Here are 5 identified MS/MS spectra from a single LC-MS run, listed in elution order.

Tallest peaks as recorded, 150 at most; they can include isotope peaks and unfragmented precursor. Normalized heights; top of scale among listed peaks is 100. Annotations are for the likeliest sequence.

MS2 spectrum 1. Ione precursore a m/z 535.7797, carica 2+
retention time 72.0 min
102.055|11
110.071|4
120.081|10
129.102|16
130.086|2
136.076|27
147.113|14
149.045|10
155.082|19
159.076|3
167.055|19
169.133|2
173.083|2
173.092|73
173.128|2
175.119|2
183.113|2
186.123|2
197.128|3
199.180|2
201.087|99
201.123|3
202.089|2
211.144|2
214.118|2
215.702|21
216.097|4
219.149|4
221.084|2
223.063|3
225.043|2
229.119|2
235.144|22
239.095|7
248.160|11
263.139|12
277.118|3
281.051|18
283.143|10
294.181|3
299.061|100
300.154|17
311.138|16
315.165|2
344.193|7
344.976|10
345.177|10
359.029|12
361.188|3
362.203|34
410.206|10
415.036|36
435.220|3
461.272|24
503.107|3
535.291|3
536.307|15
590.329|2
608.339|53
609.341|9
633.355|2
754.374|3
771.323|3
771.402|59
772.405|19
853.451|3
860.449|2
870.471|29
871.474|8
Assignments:
| m/z | ion |
|---|---|
| 201.087 | b2 |
| 173.092 | a2 |
| 771.402 | y6 |
| 608.339 | y5 |
| 362.203 | y3 |
| 870.471 | y7 |
| 136.076 | imm Y |
| 461.272 | y4 |
| 235.144 | int VY-28 |
| 772.405 | y6 iso1 |
| 300.154 | b3 |
| 129.102 | y1-18 |
| 311.138 | int YF |
| 147.113 | y1 |
| 263.139 | int VY |
| 248.160 | y2 |
| 102.055 | imm E |
| 120.081 | imm F |
| 283.143 | int YF-28 |
| 345.177 | y3-17 |
| 410.206 | int VYF |
| 609.341 | y5 iso1 |
| 871.474 | y7 iso1 |
| 344.193 | y3-18 |
| 216.097 | int NT |
| 201.123 | int EV-28 |
| 361.188 | int FVN |
| 853.451 | y7-17 |
| 754.374 | y6-17 |
| 214.118 | int VN |
| 590.329 | y5-18 |
| 130.086 | y1-17 |
| 229.119 | int EV |
| 315.165 | int VNT |
| 186.123 | int VN-28 |
| 202.089 | b2 iso1 |
Assignment: AEVYFVNTK
Chance of being right: 99%
Calculated mass: 1069.5444 Da; Precursor error: +0.4 ppm; Cleavages seen: 7 of 8

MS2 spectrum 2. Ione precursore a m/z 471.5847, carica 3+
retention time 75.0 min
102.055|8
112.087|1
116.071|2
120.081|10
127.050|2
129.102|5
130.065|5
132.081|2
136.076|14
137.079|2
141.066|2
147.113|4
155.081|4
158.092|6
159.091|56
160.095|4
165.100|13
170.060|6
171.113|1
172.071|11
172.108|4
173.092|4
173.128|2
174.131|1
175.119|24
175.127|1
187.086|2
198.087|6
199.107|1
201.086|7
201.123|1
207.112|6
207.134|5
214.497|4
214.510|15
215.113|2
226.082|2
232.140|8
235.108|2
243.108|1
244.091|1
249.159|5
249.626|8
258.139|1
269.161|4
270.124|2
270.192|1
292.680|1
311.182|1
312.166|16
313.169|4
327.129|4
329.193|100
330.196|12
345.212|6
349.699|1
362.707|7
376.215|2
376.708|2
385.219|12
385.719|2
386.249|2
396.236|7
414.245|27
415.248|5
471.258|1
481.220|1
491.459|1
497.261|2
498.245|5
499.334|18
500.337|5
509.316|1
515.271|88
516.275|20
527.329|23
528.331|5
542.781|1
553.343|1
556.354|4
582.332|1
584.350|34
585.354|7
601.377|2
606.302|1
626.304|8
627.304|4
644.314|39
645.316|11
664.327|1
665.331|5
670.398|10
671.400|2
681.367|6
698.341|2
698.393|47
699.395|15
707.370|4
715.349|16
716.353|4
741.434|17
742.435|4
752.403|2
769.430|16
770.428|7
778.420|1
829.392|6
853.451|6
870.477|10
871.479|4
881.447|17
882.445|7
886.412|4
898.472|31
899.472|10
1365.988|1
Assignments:
| m/z | ion |
|---|---|
| 329.193 | y3 |
| 515.271 | y4 |
| 159.091 | imm W |
| 698.393 | b7 |
| 644.314 | y5 |
| 584.350 | b6 |
| 898.472 | b9 |
| 414.245 | b4 |
| 175.119 | y1 |
| 527.329 | b5 |
| 516.275 | y4 iso1 |
| 499.334 | a5 |
| 741.434 | a8 |
| 881.447 | b9-17 |
| 312.166 | y3-17 |
| 769.430 | b8 |
| 715.349 | y6 |
| 699.395 | b7 iso1 |
| 165.100 | y3^2+ |
| 330.196 | y3 iso1 |
| 385.219 | b8^2+ |
| 645.316 | y5 iso1 |
| 172.071 | int GN |
| 870.477 | a9 |
| 670.398 | a7 |
| 899.472 | b9 iso1 |
| 232.140 | y2 |
| 626.304 | y5-18 |
| 102.055 | imm E |
| 249.626 | y4-17^2+ |
| 585.354 | b6 iso1 |
| 770.428 | b8 iso1 |
| 201.086 | int AE |
| 882.445 | b9-17 iso1 |
| 396.236 | b4-18 |
| 829.392 | y7 |
| 158.092 | y1-17 |
| 681.367 | b7-17 |
| 500.337 | a5 iso1 |
| 415.248 | b4 iso1 |
| 528.331 | b5 iso1 |
| 498.245 | y4-17 |
| 556.354 | a6 |
| 627.304 | y5-18 iso1 |
| 155.081 | int PG |
| 886.412 | y8 |
| 716.353 | y6 iso1 |
| 173.092 | int AE-28 |
| 313.169 | y3-17 iso1 |
| 742.435 | a8 iso1 |
| 871.479 | a9 iso1 |
| 160.095 | imm W iso1 |
| 385.719 | b8^2+ iso1 |
| 215.113 | y2-17 |
| 497.261 | y4-18 |
| 376.215 | b8-18^2+ |
| 386.249 | a4 |
| 752.403 | b8-17 |
| 671.400 | a7 iso1 |
| 173.128 | int SI-28 |
| 376.708 | b8-17^2+ |
| 243.108 | int GNA |
| 201.123 | int SI |
| 270.192 | b2 |
| 542.781 | b10^2+ |
| 171.113 | int IG |
| 311.182 | y3-18 |
| 258.139 | y4^2+ |
| 509.316 | b5-18 |
| 292.680 | b6^2+ |
| 112.087 | imm R-17 |
| 349.699 | b7^2+ |
Assignment: RIGSIGNAEWPGR
Chance of being right: 99%
Calculated mass: 1411.7320 Da; Precursor error: +0.2 ppm; Cleavages seen: 10 of 12

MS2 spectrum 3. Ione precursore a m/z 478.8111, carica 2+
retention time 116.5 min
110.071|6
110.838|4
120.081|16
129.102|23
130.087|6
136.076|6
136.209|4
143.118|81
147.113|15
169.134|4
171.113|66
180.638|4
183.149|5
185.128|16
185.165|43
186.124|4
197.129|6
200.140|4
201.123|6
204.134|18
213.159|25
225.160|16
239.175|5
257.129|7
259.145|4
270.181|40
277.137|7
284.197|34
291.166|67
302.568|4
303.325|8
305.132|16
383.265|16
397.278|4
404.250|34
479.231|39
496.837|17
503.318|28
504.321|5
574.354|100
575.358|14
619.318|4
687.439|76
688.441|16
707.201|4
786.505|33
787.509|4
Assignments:
| m/z | ion |
|---|---|
| 574.354 | y6 |
| 143.118 | a2 |
| 687.439 | y7 |
| 291.166 | y3 |
| 171.113 | b2 |
| 185.165 | int IV-28 |
| 270.181 | b3 |
| 284.197 | int VIA |
| 404.250 | y4 |
| 786.505 | y8 |
| 503.318 | y5 |
| 213.159 | int IV |
| 129.102 | y1-18 |
| 204.134 | y2 |
| 688.441 | y7 iso1 |
| 185.128 | int IA |
| 383.265 | b4 |
| 147.113 | y1 |
| 575.358 | y6 iso1 |
| 130.087 | y1-17 |
| 201.123 | int IS |
| 504.321 | y5 iso1 |
| 186.124 | y2-18 |
| 397.278 | int IVIA |
| 787.509 | y8 iso1 |
Assignment: GIVIAVISGK
Chance of being right: 99%
Calculated mass: 955.6066 Da; Precursor error: +1.1 ppm; Cleavages seen: 8 of 9

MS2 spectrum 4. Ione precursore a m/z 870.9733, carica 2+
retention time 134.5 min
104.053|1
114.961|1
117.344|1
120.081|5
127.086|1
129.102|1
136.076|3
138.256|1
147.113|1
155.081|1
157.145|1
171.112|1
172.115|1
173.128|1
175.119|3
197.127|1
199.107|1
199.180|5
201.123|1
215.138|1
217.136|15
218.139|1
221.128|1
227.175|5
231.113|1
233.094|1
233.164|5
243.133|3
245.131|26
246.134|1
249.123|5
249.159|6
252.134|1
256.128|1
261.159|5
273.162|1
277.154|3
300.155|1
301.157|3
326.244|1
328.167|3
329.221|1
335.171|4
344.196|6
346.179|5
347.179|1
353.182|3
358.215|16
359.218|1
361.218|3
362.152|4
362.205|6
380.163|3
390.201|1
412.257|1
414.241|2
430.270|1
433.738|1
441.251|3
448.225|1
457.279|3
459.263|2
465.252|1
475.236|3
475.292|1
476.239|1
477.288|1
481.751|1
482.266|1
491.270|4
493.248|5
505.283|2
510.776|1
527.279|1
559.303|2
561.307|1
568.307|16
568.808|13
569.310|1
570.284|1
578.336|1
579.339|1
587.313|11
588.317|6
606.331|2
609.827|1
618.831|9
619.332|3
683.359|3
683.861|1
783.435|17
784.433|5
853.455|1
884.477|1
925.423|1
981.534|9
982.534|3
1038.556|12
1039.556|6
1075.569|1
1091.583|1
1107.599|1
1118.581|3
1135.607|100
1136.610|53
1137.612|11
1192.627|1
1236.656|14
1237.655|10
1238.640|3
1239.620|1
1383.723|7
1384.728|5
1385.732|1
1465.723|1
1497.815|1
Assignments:
| m/z | ion |
|---|---|
| 1135.607 | y11 |
| 1136.610 | y11 iso1 |
| 245.131 | b2 |
| 783.435 | y7 |
| 568.307 | y11^2+ |
| 358.215 | b3 |
| 217.136 | a2 |
| 1236.656 | y12 |
| 568.808 | y11^2+ iso1 |
| 1038.556 | y10 |
| 1137.612 | y11 iso2 |
| 587.313 | y5 |
| 1237.655 | y12 iso1 |
| 981.534 | y9 |
| 618.831 | y12^2+ |
| 1383.723 | y13 |
| 362.205 | int LFT |
| 344.196 | int LFT-18 |
| 588.317 | y5 iso1 |
| 1039.556 | y10 iso1 |
| 249.123 | int FT |
| 199.180 | int LL-28 |
| 227.175 | int LL |
| 1384.728 | y13 iso1 |
| 784.433 | y7 iso1 |
| 261.159 | int LF |
| 120.081 | imm F |
| 233.164 | int LF-28 |
| 491.270 | y9^2+ |
| 619.332 | y12^2+ iso1 |
| 175.119 | y1 |
| 1118.581 | y11-17 |
| 982.534 | y9 iso1 |
| 361.218 | y3 |
| 683.359 | y13-18^2+ |
| 353.182 | int TPGP |
| 559.303 | y11-18^2+ |
| 505.283 | b4 |
| 606.331 | b5 |
| 359.218 | b3 iso1 |
| 578.336 | a5 |
| 477.288 | a4 |
| 246.134 | b2 iso1 |
| 510.776 | y10-18^2+ |
| 171.112 | int TP-28 |
| 884.477 | y8 |
| 199.107 | int TP |
| 475.292 | int LLFT |
| 1385.732 | y13 iso2 |
| 609.827 | y12-18^2+ |
| 231.113 | int FT-18 |
| 482.266 | y9-18^2+ |
| 683.861 | y13-18^2+ iso1 |
| 569.310 | y11^2+ iso2 |
| 433.738 | y8-18^2+ |
| 579.339 | a5 iso1 |
| 197.127 | int PV |
| 221.128 | int FT-28 |
| 218.139 | a2 iso1 |
| 256.128 | int TPG |
| 104.053 | imm M |
| 570.284 | y5-17 |
| 252.134 | int PGP |
| 155.081 | int PG |
| 127.086 | int PG-28 |
Assignment: MLLFTPGPTPVPESVR
Chance of being right: 99%
Calculated mass: 1739.9280 Da; Precursor error: +2.3 ppm; Cleavages seen: 11 of 15

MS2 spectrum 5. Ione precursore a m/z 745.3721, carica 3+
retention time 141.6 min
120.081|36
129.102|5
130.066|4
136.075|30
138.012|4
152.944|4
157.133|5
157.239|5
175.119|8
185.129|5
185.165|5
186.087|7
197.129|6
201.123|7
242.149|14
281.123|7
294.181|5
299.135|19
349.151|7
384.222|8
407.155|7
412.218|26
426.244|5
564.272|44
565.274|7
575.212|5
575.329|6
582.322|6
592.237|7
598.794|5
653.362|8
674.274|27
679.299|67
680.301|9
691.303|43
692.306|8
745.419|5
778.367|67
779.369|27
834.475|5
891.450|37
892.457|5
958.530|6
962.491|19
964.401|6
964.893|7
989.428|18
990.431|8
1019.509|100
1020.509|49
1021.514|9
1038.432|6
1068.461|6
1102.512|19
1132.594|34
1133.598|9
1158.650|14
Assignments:
| m/z | ion |
|---|---|
| 1019.509 | y10 |
| 778.367 | y7 |
| 679.299 | y6 |
| 1020.509 | y10 iso1 |
| 564.272 | y5 |
| 691.303 | b6 |
| 891.450 | y8 |
| 1132.594 | y11 |
| 136.075 | imm Y |
| 674.274 | b6-17 |
| 779.369 | y7 iso1 |
| 412.218 | int PSNI |
| 299.135 | int PSN |
| 962.491 | y9 |
| 1102.512 | b10 |
| 989.428 | b9 |
| 242.149 | int IGA |
| 1133.598 | y11 iso1 |
| 680.301 | y6 iso1 |
| 1021.514 | y10 iso2 |
| 990.431 | b9 iso1 |
| 175.119 | y1 |
| 692.306 | b6 iso1 |
| 186.087 | b2 |
| 281.123 | int PSN-18 |
| 407.155 | int YQD |
| 592.237 | b5 |
| 565.274 | y5 iso1 |
| 349.151 | b3 |
| 582.322 | int PSNIIG |
| 197.129 | int VP |
| 157.133 | int AI-28 |
| 575.212 | b5-17 |
| 892.457 | y8 iso1 |
| 185.129 | int AI |
Assignment: ANYQDVPSNIIGAIVDSNSTR
Chance of being right: 99%
Calculated mass: 2233.0975 Da; Precursor error: -1.3 ppm; Cleavages seen: 13 of 20

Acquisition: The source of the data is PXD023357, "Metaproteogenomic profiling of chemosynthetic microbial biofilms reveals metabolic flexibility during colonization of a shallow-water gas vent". Conditions of this sample: organism: microbial mat metagenome (Epsilon- and Gammaproteobacteria); material: filamentous microbial biofilm; setting: shallow-water marine gas vent, about 3 m depth; extract: total protein, Laemmli buffer and urea, in-gel trypsin digest; method: label-free nanoLC-MS/MS, C18, Q Exactive HF, data-dependent acquisition. Digest: trypsin.